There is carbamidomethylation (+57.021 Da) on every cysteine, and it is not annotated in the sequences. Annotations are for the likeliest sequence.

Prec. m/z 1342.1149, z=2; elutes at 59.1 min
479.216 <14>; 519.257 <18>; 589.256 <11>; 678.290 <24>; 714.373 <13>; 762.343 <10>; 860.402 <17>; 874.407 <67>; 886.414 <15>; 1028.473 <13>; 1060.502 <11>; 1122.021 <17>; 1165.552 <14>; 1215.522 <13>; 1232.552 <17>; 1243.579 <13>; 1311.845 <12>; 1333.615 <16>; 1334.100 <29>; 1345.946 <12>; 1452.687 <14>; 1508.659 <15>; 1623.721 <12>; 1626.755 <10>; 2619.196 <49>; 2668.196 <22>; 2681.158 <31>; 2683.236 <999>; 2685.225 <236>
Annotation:
m/z 678.290: y6
m/z 874.407: y8
m/z 1232.552: y12
m/z 1623.721: y15
m/z 1060.502: b11
m/z 1028.473: y10-18
m/z 1215.522: y12-17
Peptide candidates:
1) AQGVSGNVM[Oxidation]TVDYLGETAPVAQCSGR | uncertain, 60%

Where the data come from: Digestion: trypsin. Acquisition instrument: timsTOF Pro.